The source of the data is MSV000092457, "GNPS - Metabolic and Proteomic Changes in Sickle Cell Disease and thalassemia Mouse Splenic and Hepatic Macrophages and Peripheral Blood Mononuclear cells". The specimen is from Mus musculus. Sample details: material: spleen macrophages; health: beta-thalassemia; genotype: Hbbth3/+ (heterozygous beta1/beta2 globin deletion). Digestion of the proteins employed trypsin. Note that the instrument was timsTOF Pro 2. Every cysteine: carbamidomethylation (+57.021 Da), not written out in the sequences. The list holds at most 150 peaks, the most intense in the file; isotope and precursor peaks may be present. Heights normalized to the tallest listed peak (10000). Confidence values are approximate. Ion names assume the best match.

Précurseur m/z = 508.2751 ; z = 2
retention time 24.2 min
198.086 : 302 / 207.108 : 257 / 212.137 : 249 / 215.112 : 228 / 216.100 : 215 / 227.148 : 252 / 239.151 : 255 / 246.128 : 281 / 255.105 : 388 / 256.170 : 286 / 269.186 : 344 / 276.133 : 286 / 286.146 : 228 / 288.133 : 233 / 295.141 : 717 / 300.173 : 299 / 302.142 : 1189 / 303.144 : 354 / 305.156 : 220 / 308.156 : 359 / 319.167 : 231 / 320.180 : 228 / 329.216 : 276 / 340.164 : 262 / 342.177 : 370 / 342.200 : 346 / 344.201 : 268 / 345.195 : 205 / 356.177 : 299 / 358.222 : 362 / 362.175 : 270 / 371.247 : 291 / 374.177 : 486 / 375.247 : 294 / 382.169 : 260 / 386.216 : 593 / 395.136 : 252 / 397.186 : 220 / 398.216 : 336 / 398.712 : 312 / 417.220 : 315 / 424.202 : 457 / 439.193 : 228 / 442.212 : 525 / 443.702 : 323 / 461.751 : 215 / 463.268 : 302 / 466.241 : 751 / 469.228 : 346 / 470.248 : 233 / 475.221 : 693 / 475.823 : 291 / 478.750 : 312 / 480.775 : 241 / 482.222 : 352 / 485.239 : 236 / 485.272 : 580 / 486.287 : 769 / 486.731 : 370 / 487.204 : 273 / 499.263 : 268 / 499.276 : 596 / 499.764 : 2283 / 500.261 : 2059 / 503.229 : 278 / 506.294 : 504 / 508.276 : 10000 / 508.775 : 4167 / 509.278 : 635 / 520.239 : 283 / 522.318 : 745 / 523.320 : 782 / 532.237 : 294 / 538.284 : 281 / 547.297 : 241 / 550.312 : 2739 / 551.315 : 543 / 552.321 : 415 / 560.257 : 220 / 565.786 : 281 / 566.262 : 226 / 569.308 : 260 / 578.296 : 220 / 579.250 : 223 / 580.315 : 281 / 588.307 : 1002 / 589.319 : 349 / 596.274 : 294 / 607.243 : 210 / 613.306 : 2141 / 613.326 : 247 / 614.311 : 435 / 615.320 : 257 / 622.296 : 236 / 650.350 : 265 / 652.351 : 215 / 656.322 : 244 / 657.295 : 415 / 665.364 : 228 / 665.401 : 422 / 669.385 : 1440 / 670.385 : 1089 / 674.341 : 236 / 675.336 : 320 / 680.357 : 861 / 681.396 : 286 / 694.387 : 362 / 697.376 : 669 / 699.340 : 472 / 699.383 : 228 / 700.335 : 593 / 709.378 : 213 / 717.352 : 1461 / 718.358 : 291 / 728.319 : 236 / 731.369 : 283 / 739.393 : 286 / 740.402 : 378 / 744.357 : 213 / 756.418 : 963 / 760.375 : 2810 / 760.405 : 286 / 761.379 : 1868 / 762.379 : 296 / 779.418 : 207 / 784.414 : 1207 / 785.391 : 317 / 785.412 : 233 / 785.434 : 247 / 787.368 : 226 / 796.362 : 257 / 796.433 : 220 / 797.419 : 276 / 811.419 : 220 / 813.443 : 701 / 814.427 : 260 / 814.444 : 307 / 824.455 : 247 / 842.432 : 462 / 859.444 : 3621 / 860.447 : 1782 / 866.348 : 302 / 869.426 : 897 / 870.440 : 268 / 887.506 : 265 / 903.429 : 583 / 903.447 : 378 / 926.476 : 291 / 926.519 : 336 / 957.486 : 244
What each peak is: y3 +SGR 319.167 | y4 +F 466.241 | y5 +F 613.306 | y6 +F 760.375 | y7 +V 859.444 | b4 550.312 | b5 +F 697.376 | b6 +S 784.414 | y2-NH3 215.112 | y3-NH3 302.142 | y5-NH3 596.274 | b2-NH3 239.151 | b3-NH3 386.216 | b5-NH3 680.357 | a3 375.247 | a4 522.318 | a5 669.385 | a6 756.418 | precursor-H2O^2+ 499.276 | precursor-NH3^2+ 499.764 | precursor^2+ 508.276 | int(FFSG) 439.193 | int(FFF) 442.212 | y3-NH3 iso1 303.144 | precursor^2+ iso1 508.775 | precursor^2+ iso2 509.278 | b4 iso1 551.315 | b4 iso2 552.321 | y5 iso1 614.311 | y5 iso2 615.320 | a5 iso1 670.385 | y6 iso1 761.379 | y6 iso2 762.379 | b6 iso1 785.412 | y7 iso1 860.447
Leading candidate: RVFFFSGR
Chance of being right: 99%
Modifications: none | Chemical formula: C49H70N14O10 | Calculated mass: 1014.5399 Da | Precursor mass error: -4.2 ppm | Explained intensity: 54% | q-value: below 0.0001 | Protein match: Matrix metalloproteinase-9 (Mmp9, P41245) | Taxon: Mus musculus | Residues the ladder does not order: G7-R8